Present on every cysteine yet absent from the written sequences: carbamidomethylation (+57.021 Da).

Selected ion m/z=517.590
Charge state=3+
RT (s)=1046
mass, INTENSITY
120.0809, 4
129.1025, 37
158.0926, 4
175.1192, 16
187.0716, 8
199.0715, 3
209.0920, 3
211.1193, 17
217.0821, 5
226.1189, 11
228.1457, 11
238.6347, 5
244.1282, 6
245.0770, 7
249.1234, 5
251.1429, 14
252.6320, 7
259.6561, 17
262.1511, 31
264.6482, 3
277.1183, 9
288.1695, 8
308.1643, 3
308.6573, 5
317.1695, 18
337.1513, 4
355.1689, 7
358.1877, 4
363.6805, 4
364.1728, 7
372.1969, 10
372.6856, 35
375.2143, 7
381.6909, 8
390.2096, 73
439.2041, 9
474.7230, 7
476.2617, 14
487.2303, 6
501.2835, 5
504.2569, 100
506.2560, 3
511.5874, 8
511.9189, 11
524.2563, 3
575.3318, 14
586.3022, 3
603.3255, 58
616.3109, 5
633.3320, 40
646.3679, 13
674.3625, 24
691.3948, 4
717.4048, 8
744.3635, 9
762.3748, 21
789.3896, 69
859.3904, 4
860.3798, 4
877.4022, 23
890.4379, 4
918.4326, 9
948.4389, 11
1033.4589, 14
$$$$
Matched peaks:
175.1192: y1
262.1511: y2
390.2096: y3
259.6561: y4²⁺
633.3320: y5
317.1695: y5²⁺
762.3748: y6
381.6909: y6²⁺
877.4022: y7
439.2041: y7²⁺
948.4389: y8
474.7230: y8²⁺
524.2563: y9²⁺
228.1457: b2
375.2143: b3
504.2569: b4
252.6320: b4²⁺
603.3255: b5
674.3625: b6
789.3896: b7
918.4326: b8
1033.4589: b9
158.0926: y1-NH3
372.1969: y3-H2O
501.2835: y4-NH3
251.1429: y4-NH3²⁺
616.3109: y5-NH3
308.1643: y5-H2O²⁺
308.6573: y5-NH3²⁺
744.3635: y6-H2O
372.6856: y6-H2O²⁺
859.3904: y7-H2O
860.3798: y7-NH3
211.1193: b2-NH3
358.1877: b3-NH3
487.2303: b4-NH3
586.3022: b5-NH3
476.2617: a4
575.3318: a5
646.3679: a6
890.4379: a8
511.5874: precursor-H2O³⁺
511.9189: precursor-NH3³⁺
187.0716: AD internal
217.0821: DE-CO internal
244.1282: DK internal
245.0770: DE internal
249.1234: FE-CO internal
277.1183: FE internal
120.0809: imm. F
Top hit: ARFEVADEDKQSR
Est. probability: 0.99
Could also be: nothing close
Chemical formula: C64H103N21O24
Backbone bonds with an ion: 11 of 12
Neutral mass: 1549.748 Da

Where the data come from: Sample conditions: run type: standard. Fragmentation: HCD. The peptides are synthetic standards.